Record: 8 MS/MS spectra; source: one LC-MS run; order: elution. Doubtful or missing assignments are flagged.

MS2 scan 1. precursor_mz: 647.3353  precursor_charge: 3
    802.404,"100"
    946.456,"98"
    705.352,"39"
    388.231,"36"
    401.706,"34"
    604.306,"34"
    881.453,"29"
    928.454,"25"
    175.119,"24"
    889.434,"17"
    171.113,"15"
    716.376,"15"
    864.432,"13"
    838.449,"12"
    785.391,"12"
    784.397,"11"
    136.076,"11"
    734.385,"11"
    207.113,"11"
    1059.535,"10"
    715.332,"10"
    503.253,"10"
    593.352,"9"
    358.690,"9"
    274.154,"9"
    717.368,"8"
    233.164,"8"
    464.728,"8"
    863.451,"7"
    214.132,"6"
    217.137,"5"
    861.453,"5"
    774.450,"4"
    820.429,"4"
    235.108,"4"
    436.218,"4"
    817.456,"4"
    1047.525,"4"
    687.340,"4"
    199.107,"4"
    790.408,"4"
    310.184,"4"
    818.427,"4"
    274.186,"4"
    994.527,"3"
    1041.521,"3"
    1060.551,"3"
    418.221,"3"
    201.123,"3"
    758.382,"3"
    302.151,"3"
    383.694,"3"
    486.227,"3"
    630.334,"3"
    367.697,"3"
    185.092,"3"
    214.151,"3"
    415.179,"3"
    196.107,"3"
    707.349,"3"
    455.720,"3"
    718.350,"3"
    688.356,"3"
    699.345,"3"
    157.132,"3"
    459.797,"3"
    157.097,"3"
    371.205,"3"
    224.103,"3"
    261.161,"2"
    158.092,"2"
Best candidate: KM(ox)K(carb)SISFIGSPTTDNVR, 70%; alternatively (carb)-KM(ox)KSISFIGSPTTDNVR, 15%; alternatively other, 15%
Matched peaks (first sequence):
m/z 802.404: y7
m/z 946.456: y9
m/z 705.352: y6
m/z 388.231: y3
m/z 401.706: y7++
m/z 604.306: y5
m/z 881.453: b7
m/z 928.454: y9-H2O
m/z 175.119: y1
m/z 889.434: y8
m/z 171.113: internal-IG
m/z 716.376: b6-H2O
m/z 864.432: b7-NH3
m/z 784.397: y7-H2O
m/z 734.385: b6
m/z 207.113: internal-SF-CO
m/z 1059.535: y10
m/z 503.253: y4
m/z 358.690: b6-H2O++
m/z 717.368: b6-NH3
m/z 233.164: internal-FI-CO
m/z 464.728: y9-H2O++
m/z 863.451: b7-H2O
m/z 235.108: internal-SF
m/z 436.218: y8-H2O++
m/z 817.456: b7-CH4SO
m/z 687.340: y6-H2O
m/z 199.107: internal-PT
m/z 274.186: y2
m/z 994.527: b8
m/z 1041.521: y10-H2O
m/z 201.123: internal-SI
m/z 486.227: y4-NH3
m/z 630.334: b5-NH3
m/z 367.697: b6++
m/z 185.092: internal-SP
m/z 415.179: internal-PTTD
m/z 157.097: internal-SP-CO
m/z 371.205: y3-NH3
m/z 261.161: internal-FI
m/z 158.092: y1-NH3

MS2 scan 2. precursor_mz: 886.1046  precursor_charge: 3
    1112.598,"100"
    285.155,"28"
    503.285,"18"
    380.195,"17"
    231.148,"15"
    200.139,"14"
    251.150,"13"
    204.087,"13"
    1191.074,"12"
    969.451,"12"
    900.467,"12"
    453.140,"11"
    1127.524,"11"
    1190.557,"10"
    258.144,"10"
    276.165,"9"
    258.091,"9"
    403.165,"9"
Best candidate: FKGAYC(cam)EISAGC(cam)AKPEGNLVNLEK at M+1, 90%
Matched intensity: 72%
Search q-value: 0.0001
Order taken from the database: F1-K2, G3-E7, S9-A10, G11-K14, P15-V20, N21-L22, E23-K24
Matched peaks:
m/z 1112.598: y10
m/z 285.155: internal-GNL
m/z 503.285: y4
m/z 200.139: internal-AK
m/z 969.451: b8
m/z 900.467: y17++
m/z 1127.524: b10
m/z 1190.557: b22++
m/z 258.144: y2-H2O
m/z 276.165: b2
m/z 403.165: internal-C(cam)EI

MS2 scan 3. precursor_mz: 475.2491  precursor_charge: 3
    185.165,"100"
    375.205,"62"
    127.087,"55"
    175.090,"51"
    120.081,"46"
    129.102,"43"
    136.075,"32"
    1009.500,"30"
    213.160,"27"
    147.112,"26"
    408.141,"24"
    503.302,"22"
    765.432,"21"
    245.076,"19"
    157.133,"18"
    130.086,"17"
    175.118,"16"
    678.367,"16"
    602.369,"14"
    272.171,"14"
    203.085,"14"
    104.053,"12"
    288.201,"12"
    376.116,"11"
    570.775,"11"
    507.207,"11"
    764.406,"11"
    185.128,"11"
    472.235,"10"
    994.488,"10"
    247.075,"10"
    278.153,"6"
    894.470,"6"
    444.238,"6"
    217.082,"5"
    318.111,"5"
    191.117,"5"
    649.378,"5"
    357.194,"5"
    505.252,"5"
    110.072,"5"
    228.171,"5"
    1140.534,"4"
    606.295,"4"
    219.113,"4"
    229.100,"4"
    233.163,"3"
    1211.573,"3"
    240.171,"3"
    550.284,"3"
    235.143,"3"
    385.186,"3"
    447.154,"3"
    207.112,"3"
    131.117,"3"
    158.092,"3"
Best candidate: VLAMDEYMKPVK, 75%; alternatively other, 25%
Matched peaks:
m/z 185.165: a2
m/z 129.102: y1-H2O
m/z 136.075: Imm-Y
m/z 1009.500: y8
m/z 213.160: b2
m/z 147.112: y1
m/z 408.141: internal-DEY
m/z 765.432: y6
m/z 130.086: y1-NH3
m/z 602.369: y5
m/z 104.053: Imm-M
m/z 376.116: internal-MDE
m/z 570.775: y9++
m/z 894.470: y7
m/z 318.111: internal-AMD
m/z 357.194: internal-MKP
m/z 505.252: y8++
m/z 228.171: y2-H2O
m/z 1140.534: y9
m/z 606.295: y10++
m/z 1211.573: y10
m/z 447.154: internal-AMDE

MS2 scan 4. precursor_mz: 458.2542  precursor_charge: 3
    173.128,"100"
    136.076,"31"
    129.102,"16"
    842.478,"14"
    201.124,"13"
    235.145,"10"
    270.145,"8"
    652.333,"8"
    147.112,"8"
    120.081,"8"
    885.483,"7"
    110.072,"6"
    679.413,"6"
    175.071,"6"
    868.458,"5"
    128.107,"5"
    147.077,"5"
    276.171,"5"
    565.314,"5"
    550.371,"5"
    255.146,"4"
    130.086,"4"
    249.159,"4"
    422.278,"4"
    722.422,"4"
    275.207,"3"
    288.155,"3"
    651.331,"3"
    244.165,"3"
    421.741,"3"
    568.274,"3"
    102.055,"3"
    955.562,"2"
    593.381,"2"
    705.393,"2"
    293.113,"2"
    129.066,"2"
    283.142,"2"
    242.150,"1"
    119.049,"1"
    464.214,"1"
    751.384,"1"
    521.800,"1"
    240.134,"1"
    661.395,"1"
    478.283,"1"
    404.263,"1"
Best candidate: no peptide assigned

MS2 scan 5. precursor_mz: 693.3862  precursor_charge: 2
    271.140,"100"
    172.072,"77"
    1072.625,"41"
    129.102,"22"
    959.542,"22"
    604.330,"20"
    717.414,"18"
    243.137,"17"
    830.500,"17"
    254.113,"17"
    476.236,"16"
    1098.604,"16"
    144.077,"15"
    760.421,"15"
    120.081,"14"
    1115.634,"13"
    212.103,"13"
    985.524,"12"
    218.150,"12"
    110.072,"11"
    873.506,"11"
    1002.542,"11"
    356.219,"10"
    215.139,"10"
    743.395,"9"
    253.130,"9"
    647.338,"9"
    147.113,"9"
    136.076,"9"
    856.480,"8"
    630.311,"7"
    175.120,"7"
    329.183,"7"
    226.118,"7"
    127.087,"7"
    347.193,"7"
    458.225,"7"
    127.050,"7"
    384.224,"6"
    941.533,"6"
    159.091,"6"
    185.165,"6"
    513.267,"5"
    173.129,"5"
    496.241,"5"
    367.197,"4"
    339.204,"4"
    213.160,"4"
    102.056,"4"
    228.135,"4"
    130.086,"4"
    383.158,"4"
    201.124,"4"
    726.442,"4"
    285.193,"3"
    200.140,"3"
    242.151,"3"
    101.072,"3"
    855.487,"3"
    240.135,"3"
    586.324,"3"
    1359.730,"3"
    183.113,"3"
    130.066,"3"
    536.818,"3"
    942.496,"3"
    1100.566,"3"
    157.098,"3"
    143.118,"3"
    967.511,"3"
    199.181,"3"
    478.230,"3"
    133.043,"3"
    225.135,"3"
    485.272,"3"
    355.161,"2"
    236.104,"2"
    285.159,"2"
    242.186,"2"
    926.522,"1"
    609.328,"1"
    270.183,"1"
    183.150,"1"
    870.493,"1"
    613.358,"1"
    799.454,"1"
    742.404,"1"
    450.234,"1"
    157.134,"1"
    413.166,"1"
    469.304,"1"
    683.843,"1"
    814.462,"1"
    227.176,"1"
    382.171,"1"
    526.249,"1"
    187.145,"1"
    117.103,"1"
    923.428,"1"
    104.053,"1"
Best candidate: NGVLEIIK(carb)EEAK, 90%
Mass error: +1.2 ppm
Matched intensity: 60%
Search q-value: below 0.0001
Order taken from the database: N1-G2
Matched peaks:
m/z 271.140: b3
m/z 172.072: b2
m/z 129.102: y1-H2O
m/z 254.113: b3-NH3
m/z 476.236: y4
m/z 1098.604: y9-NH3
m/z 144.077: a2
m/z 760.421: y6
m/z 1115.634: y9
m/z 985.524: y8-NH3
m/z 218.150: y2
m/z 873.506: y7
m/z 1002.542: y8
m/z 356.219: internal-LEI
m/z 743.395: y6-NH3
m/z 253.130: b3-H2O
m/z 647.338: y5
m/z 147.113: y1
m/z 856.480: y7-NH3
m/z 630.311: y5-NH3
m/z 329.183: y3-H2O
m/z 347.193: y3
m/z 458.225: y4-H2O
m/z 384.224: b4
m/z 185.165: internal-VL-CO
m/z 513.267: b5
m/z 496.241: b5-NH3
m/z 367.197: b4-NH3
m/z 213.160: internal-VL
m/z 102.056: Imm-E
m/z 130.086: y1-NH3
m/z 201.124: y2-NH3
m/z 285.193: internal-IK(carb)
m/z 200.140: y2-H2O
m/z 855.487: y7-H2O
m/z 157.098: internal-GV
m/z 199.181: internal-II-CO
m/z 485.272: a5
m/z 609.328: b6-NH3
m/z 270.183: internal-GVL
m/z 742.404: y6-H2O
m/z 469.304: internal-LEII
m/z 227.176: internal-II

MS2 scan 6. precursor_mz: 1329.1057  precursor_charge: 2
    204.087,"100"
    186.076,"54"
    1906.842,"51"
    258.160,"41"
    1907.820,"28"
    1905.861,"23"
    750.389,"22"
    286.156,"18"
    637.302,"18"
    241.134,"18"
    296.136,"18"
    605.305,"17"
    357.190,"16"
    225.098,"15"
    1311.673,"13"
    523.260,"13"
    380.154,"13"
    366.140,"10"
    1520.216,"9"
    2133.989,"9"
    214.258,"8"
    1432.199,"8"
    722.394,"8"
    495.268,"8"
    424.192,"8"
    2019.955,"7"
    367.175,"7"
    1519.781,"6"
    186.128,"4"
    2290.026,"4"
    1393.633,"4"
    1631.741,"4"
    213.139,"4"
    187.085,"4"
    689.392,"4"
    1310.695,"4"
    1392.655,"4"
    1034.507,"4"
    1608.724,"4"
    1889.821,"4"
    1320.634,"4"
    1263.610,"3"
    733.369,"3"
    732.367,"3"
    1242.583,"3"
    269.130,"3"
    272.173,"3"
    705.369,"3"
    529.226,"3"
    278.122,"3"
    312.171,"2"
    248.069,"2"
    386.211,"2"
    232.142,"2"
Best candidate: SHAAGVNIPAETDETEAEIDAMIDR at M+2, 85%; alternatively other, 15%
Matched intensity: 27%
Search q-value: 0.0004
Order taken from the database: S1-H2, P9-E11, T12-D13, T15-D20, A21-R25
Matched peaks:
m/z 1905.861: y17
m/z 750.389: b8
m/z 637.302: b7
m/z 296.136: b3
m/z 605.305: y5
m/z 225.098: b2
m/z 523.260: b6
m/z 722.394: a8
m/z 495.268: a6
m/z 424.192: b5
m/z 367.175: b4
m/z 1392.655: b14
m/z 1608.724: y14
m/z 1263.610: b13
m/z 733.369: b8-NH3
m/z 732.367: b8-H2O
m/z 278.122: b3-H2O
m/z 386.211: y3-NH3

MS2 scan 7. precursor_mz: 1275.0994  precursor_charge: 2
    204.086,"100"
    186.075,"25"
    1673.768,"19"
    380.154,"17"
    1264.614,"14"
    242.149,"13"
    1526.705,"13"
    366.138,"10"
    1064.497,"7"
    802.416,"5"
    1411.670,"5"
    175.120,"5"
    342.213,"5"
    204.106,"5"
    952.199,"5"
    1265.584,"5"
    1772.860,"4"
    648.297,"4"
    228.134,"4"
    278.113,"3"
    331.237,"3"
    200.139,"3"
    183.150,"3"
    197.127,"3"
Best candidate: IQENYQVFDFSLSEEEMQALK at M+1, 90%
Matched intensity: 31%
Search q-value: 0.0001
Order taken from the database: I1-Q2, E3-Y5, S11-L12, S13-Q18, A19-K21
Matched peaks:
m/z 1673.768: y14
m/z 1264.614: y11
m/z 242.149: b2
m/z 1526.705: y13
m/z 1064.497: y9
m/z 1411.670: y12
m/z 1265.584: precursor-H2O++
m/z 1772.860: y15
m/z 648.297: b5
m/z 331.237: y3

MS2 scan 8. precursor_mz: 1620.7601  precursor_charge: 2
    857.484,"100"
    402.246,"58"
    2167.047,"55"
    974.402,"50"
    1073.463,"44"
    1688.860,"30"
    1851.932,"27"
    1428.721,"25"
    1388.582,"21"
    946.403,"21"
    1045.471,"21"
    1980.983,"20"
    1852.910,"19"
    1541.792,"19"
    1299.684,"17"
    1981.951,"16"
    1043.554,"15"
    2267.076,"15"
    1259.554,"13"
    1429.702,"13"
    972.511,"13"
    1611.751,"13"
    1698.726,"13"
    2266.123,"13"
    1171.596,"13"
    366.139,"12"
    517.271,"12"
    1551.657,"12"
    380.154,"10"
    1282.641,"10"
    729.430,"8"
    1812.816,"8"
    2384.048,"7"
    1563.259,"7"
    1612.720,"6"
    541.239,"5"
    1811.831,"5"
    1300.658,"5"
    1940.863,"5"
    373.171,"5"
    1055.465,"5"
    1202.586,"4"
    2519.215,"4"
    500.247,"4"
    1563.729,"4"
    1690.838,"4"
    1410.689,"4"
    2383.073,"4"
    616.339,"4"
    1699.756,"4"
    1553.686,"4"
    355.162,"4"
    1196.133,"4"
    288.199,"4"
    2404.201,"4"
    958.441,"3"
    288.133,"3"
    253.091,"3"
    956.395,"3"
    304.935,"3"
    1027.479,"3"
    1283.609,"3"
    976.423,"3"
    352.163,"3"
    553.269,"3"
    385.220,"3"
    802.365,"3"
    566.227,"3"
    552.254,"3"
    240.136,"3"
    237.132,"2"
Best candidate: DGVTWYDHVWEYFIEQQADGALVDNLR at M+1, 99%
Matched intensity: 80%
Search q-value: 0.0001
Order taken from the database: D1-T4, W5-H8, G20-A21, L26-R27
Matched peaks:
m/z 857.484: y8
m/z 402.246: y3
m/z 2167.047: y18
m/z 974.402: b8
m/z 1073.463: b9
m/z 1688.860: y15
m/z 1851.932: y16
m/z 1428.721: y13
m/z 1388.582: b11
m/z 946.403: a8
m/z 1045.471: a9
m/z 1980.983: y17
m/z 1541.792: y14
m/z 1299.684: y12
m/z 1043.554: y10
m/z 1259.554: b10
m/z 972.511: y9
m/z 1611.751: precursor-NH3++
m/z 1698.726: b13
m/z 2266.123: y19
m/z 1171.596: y11
m/z 517.271: y4
m/z 1551.657: b12
m/z 1282.641: y12-NH3
m/z 729.430: y6
m/z 541.239: b5-H2O
m/z 1811.831: b14
m/z 1940.863: b15
m/z 373.171: b4
m/z 1055.465: b9-H2O
m/z 500.247: y4-NH3
m/z 1410.689: y13-H2O
m/z 2383.073: b19
m/z 616.339: y5
m/z 355.162: b4-H2O
m/z 288.199: y2
m/z 288.133: internal-TW
m/z 253.091: internal-DH
m/z 956.395: b8-H2O
m/z 352.163: internal-DHV
m/z 553.269: internal-EYFI
m/z 385.220: y3-NH3
m/z 566.227: internal-TWYD
m/z 552.254: internal-HVWE

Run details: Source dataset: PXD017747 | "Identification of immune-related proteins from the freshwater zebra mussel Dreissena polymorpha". The sample was obtained from Dreissena polymorpha. Enzyme: trypsin. Spectra were acquired on Q Exactive HF.